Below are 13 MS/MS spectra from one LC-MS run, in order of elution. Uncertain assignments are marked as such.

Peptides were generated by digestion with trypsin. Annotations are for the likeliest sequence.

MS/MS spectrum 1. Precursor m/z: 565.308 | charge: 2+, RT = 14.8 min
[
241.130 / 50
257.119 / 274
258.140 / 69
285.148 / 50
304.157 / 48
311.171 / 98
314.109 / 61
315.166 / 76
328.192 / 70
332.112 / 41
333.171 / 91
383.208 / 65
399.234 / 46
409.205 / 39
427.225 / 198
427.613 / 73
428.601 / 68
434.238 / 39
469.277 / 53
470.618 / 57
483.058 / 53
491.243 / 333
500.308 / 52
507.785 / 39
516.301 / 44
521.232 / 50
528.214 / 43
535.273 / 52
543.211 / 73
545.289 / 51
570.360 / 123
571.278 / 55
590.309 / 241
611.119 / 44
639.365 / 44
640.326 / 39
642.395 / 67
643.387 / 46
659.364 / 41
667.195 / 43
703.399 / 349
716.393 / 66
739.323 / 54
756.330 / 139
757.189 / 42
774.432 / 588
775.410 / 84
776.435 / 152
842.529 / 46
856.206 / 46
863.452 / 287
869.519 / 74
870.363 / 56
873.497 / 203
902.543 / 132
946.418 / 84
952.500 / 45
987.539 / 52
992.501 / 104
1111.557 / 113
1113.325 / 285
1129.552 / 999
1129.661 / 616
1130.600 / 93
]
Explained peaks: 774.432 y7, 703.399 y6, 491.243 y4, 257.119 b3, 590.309 y5, 873.497 y8, 427.225 b5, 333.171 y2, 315.166 y2-H2O, 987.539 y9, 399.234 a5
Putative IDs:
  AANVALVGTE(cam)K	70%

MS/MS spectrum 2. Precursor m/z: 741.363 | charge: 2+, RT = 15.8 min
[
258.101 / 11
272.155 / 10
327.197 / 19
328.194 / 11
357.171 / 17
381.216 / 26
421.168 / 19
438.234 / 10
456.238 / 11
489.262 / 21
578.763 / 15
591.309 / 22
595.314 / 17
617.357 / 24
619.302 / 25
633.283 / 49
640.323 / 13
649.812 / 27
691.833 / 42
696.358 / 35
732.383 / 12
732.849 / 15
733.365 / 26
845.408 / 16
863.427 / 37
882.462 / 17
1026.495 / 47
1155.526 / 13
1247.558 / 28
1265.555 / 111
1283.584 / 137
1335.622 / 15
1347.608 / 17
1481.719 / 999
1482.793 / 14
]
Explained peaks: 1481.719 precursor, 1283.584 y10, 1265.555 y10-H2O, 633.283 y10-H2O²⁺, 1026.495 y8, 691.833 y11²⁺, 863.427 y7, 619.302 b5, 617.357 y5, 591.309 a5, 489.262 y4, 421.168 internal QEY, 327.197 b3, 845.408 y7-H2O, 1335.622 b11, 732.849 precursor-NH3²⁺, 1155.526 y9, 732.383 y6, 456.238 b4, 438.234 b4-H2O
Putative IDs:
  VVQEYMDKVNEK	99%
Cleavage: one end was not made by the enzyme
Stretches of unproven order: V9-E11

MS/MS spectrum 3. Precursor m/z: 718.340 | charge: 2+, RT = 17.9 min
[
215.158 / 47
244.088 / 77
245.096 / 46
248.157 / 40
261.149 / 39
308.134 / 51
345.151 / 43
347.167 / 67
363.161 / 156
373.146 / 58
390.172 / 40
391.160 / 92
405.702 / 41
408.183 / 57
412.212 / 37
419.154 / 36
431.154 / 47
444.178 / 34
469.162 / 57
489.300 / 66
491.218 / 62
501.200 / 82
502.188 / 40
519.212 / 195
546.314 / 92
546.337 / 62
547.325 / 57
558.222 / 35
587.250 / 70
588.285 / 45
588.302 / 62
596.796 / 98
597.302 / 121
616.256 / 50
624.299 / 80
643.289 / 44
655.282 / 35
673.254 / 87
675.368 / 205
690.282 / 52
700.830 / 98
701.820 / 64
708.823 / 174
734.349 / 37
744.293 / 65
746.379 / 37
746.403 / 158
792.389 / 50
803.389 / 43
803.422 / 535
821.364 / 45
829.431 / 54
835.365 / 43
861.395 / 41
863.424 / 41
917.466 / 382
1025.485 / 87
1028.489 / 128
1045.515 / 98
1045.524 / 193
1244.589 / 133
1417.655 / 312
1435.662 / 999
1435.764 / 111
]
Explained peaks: 803.422 y8, 917.466 y9, 675.368 y6, 519.212 b5, 1045.524 y10, 746.403 y7, 1028.489 y10-NH3, 597.302 y11²⁺ isotope, 596.796 y11²⁺, 391.160 b4, 546.314 y5, 673.254 b7-NH3, 501.200 b5-H2O, 244.088 b3, 489.300 y4, 744.293 b8-NH3, 373.146 b4-H2O, 690.282 b7, 588.285 y11-NH3²⁺, 248.157 y2, 502.188 b5-NH3
Putative IDs:
  GDAFQNGAEGQITK	99%
Cleavage: one end was not made by the enzyme
Stretches of unproven order: G1-A3, Q11-I12, T13-K14

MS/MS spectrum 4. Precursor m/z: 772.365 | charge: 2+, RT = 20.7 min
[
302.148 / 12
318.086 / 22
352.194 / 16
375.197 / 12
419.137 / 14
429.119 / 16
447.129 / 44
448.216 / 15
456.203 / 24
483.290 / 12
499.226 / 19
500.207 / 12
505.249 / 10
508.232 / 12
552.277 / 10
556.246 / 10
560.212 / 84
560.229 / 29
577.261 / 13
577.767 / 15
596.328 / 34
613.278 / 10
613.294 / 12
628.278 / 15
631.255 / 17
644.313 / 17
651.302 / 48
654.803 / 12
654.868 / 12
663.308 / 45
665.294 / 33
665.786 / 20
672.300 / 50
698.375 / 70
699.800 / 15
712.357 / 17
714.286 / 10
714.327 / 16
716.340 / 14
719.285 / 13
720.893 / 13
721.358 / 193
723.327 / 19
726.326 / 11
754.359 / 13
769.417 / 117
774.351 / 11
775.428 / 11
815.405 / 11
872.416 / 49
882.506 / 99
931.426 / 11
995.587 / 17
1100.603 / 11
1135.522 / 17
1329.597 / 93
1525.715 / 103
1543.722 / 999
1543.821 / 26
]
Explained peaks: 1543.722 precursor, 1329.597 b14, 672.300 b7, 872.416 y9, 663.308 y14²⁺, 665.294 b14²⁺, 644.313 a7, 1135.522 b12, 352.194 y3, 448.216 b5, 577.767 y12²⁺ isotope, 577.261 y12²⁺, 302.148 b3-H2O, 613.294 y6, 815.405 y8, 931.426 b10, 505.249 y10²⁺
Putative IDs:
  AFTAGSHGTTFGGHPV	90%
Cleavage: one end was not made by the enzyme
Stretches of unproven order: A1-F2, T3-A4, F11-G12, P15-V16

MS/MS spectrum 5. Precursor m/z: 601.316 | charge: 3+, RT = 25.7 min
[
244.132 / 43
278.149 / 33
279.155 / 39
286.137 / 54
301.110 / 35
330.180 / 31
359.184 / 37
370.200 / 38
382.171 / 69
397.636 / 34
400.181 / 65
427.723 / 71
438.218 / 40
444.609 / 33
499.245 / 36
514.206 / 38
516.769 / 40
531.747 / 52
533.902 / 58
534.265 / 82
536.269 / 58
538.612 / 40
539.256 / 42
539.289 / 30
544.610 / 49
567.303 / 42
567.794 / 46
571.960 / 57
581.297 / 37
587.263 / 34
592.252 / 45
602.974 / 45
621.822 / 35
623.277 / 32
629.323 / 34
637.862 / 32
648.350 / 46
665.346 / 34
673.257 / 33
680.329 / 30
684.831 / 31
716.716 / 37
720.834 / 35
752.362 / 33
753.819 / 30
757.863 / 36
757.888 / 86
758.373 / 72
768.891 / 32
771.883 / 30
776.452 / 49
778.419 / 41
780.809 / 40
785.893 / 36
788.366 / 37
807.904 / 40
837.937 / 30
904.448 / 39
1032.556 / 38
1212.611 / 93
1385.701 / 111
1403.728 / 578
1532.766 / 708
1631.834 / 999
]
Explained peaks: 1631.834 y15, 1532.766 y14, 1403.728 y13, 1385.701 y13-H2O, 757.888 y14-H2O²⁺, 534.265 y5, 758.373 y7-NH3, 400.181 internal VEGN, 286.137 internal VEG, 567.303 y10²⁺, 807.904 y15-NH3²⁺, 904.448 y8, 1032.556 y9, 665.346 y12-NH3²⁺, 278.149 y2
Putative IDs:
  AVVEGNVTKEQINAAMK	98%
Cleavage: one end was not made by the enzyme
Stretches of unproven order: A1-V2, G5-V7, E10-I12, N13-A15, M16-K17

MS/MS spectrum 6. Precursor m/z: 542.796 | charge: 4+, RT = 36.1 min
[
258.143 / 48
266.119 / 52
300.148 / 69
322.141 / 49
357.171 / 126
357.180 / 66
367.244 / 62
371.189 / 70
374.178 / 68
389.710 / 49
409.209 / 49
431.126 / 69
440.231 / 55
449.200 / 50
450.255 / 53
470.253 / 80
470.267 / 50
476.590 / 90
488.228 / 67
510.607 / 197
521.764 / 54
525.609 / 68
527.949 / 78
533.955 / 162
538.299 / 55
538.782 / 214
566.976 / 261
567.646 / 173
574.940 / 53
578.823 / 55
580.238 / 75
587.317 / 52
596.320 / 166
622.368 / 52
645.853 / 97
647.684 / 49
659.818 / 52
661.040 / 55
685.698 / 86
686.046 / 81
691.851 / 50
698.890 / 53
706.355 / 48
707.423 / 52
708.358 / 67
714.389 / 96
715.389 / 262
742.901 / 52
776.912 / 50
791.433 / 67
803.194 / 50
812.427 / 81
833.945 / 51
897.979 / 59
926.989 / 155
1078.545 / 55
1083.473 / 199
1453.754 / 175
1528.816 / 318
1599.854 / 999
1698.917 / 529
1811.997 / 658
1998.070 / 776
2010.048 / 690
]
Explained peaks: 1599.854 y14, 1998.070 y18, 1811.997 y16, 1698.917 y15, 1528.816 y13, 566.976 y15³⁺, 596.320 y10²⁺, 533.955 y14³⁺, 645.853 y11²⁺, 714.389 y12²⁺, 476.590 y12³⁺, 791.433 y14-H2O²⁺, 357.180 b3, 367.244 internal IPR, 897.979 y16-NH3²⁺, 538.299 precursor-H2O⁴⁺, 1078.545 y9, 587.317 y10-H2O²⁺, 470.267 b4, 647.684 y17³⁺, 258.143 y2-H2O
Putative IDs:
  (cam)-LGELVATHVIPRPHTDVEK	50%
  LGE(cam)LVATHVIPRPHTDVEK	15%
The peaks do not settle the modification site.

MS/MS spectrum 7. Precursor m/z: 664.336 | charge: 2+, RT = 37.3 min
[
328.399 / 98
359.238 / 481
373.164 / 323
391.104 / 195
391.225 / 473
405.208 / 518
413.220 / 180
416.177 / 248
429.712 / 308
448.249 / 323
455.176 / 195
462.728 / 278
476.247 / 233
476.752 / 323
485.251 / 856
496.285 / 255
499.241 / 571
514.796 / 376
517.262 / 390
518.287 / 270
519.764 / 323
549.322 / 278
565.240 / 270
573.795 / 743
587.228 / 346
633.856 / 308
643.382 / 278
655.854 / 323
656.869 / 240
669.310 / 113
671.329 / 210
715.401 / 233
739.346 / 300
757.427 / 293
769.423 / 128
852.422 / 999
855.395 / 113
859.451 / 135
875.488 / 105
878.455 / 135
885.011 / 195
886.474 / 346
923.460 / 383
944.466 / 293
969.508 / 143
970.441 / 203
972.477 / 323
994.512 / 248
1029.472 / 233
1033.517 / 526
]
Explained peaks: 852.422 y7, 405.208 b4, 923.460 y8, 448.249 a5, 739.346 y6, 994.512 y9, 476.247 b5, 769.423 b8-H2O
Putative IDs:
  AVYAALPTAYC(cam)K	75%

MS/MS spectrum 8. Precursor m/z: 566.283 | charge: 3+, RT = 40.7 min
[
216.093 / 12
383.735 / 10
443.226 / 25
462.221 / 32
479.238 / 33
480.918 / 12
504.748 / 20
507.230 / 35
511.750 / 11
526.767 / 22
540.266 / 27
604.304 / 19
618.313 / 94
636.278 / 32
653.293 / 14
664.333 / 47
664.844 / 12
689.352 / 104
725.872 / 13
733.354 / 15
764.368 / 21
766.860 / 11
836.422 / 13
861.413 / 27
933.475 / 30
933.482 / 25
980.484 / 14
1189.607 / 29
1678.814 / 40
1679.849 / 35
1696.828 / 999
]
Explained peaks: 1696.828 precursor, 689.352 y8, 618.313 y7, 664.333 y13²⁺, 507.230 b4, 479.238 a4, 462.221 y5, 636.278 b5, 933.475 y10, 540.266 b9²⁺, 861.413 b7, 443.226 y13³⁺, 764.368 b6, 504.748 b8²⁺, 836.422 y9, 480.918 y14³⁺, 766.860 b15-H2O²⁺
Putative IDs:
  C(pyrocam)LLHEKPFAGVNGSGK	40%

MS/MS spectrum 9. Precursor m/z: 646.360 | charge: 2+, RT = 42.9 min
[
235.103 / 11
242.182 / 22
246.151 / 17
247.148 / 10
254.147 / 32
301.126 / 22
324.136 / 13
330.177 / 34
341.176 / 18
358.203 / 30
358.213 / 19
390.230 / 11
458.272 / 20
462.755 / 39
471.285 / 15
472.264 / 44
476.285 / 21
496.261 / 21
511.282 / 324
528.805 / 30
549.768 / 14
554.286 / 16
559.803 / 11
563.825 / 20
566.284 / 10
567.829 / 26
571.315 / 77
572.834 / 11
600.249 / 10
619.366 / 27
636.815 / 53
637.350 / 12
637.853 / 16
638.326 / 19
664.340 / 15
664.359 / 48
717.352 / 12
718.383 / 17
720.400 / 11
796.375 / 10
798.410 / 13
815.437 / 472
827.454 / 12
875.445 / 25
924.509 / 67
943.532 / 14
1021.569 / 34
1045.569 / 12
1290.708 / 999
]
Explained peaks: 1290.708 precursor, 815.437 y7, 571.315 y5, 472.264 y8²⁺, 330.177 b3-H2O, 528.805 y9²⁺, 476.285 b4, 458.272 b4-H2O, 563.825 y10-NH3²⁺, 718.383 y6, 246.151 y2, 637.853 precursor-NH3²⁺ isotope, 554.286 y5-NH3, 943.532 y8, 798.410 y7-NH3, 1045.569 b9, 637.350 precursor-NH3²⁺, 235.103 b2, 720.400 b6
Putative IDs:
  FSIKPFPVEAR at M+1	99%
Stretches of unproven order: F1-S2, P7-E9, A10-R11

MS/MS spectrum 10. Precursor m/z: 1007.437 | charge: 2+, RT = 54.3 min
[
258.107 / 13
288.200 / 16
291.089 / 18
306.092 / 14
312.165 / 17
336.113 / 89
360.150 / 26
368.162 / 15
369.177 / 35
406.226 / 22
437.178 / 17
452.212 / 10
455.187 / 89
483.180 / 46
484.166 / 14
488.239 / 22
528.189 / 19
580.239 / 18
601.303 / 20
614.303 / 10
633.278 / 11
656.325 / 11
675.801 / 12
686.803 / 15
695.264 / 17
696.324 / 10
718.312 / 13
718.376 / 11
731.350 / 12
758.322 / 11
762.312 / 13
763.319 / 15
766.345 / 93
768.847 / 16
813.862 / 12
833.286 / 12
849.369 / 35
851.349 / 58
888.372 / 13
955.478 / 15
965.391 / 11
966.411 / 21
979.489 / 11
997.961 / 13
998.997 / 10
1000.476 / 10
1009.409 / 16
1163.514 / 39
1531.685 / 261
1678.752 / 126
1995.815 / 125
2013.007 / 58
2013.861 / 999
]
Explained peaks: 2013.861 precursor, 1531.685 y15, 1678.752 y16, 766.345 y15²⁺, 336.113 b3, 455.187 a4, 851.349 b8, 483.180 b4, 1163.514 y11, 849.369 y8, 369.177 internal PDGV, 580.239 b5, 695.264 b6, 762.312 y7, 633.278 y6, 965.391 b9
Putative IDs:
  N(deam)GYFPDGVNSLSEDDGQAK	95%
Stretches of unproven order: N1-Y3, G7-V8, S10-L11, D14-K19

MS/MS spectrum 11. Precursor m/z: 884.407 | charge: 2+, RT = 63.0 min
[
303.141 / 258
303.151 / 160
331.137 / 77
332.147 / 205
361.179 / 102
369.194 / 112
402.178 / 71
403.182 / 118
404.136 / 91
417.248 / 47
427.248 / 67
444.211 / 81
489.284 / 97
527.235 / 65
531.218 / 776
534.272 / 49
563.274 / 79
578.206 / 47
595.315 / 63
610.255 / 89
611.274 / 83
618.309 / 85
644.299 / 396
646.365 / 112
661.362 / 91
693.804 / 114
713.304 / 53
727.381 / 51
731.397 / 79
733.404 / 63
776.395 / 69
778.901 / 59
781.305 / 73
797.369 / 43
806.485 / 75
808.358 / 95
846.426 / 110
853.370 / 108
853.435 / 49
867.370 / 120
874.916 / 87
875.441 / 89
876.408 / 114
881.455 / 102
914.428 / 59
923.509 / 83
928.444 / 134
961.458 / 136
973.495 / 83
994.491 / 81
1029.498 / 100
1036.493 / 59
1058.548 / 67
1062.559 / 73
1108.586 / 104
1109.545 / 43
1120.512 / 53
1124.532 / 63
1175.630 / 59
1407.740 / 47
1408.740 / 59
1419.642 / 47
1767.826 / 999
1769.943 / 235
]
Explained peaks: 531.218 b4, 644.299 b5, 303.151 a2, 961.458 y9, 846.426 y8, 731.397 y7, 331.137 b2, 402.178 b3, 1124.532 y10, 417.248 y3, 1419.642 y13-H2O
Putative IDs:
  (cam)-C(cam)IAEIYDDATAAEIR	75%

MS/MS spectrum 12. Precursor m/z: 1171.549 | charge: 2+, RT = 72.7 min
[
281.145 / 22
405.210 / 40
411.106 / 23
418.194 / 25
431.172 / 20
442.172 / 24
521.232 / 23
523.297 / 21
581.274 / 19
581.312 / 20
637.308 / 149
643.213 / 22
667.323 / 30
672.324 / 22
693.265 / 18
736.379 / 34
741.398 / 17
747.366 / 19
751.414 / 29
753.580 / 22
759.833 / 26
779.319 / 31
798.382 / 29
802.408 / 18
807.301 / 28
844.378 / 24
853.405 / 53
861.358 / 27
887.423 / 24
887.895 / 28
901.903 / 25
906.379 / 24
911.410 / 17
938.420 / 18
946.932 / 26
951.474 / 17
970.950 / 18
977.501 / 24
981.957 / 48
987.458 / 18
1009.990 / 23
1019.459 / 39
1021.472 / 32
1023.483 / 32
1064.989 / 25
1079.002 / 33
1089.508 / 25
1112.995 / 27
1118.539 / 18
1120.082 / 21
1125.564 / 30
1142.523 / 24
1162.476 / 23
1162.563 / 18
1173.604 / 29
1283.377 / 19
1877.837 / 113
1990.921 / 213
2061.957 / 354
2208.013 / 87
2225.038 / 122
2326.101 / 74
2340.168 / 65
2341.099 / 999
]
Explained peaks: 2061.957 b20, 1990.921 b19, 637.308 y6, 2225.038 b21, 1877.837 b18, 2208.013 b21-NH3, 853.405 b16²⁺, 405.210 internal GIAY, 1019.459 b9, 736.379 y7, 779.319 a7, 807.301 b7, 1112.995 b21²⁺, 759.833 b14-NH3²⁺, 901.903 b17-H2O²⁺, 1064.989 y20²⁺, 906.379 b8, 844.378 b16-H2O²⁺, 281.145 y2, 643.213 b6-NH3, 431.172 internal VESD, 987.458 b19-NH3²⁺, 1162.563 precursor-H2O²⁺, 951.474 y10
Putative IDs:
  NVESDDFVLKEDSGAVDGIAYV	99%
Cleavage: one end was not made by the enzyme
Stretches of unproven order: N1-V2, E3-F7, K10-D12, S13-A15, D17-G18

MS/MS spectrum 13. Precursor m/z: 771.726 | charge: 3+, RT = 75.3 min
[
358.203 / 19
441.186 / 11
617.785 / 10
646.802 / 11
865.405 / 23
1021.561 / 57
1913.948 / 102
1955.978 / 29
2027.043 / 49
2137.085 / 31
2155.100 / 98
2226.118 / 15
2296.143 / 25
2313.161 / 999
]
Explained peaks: 2313.161 precursor, 1913.948 y19, 2155.100 y21, 2027.043 y20, 2137.085 y21-H2O, 1955.978 b20, 865.405 y8, 358.203 y3, 2226.118 y22
Putative IDs:
  SAQLGDAVQLASLPPAGDILPNK with a calcium ion in place of two protons (+37.947 Da) (unlocalised)	40%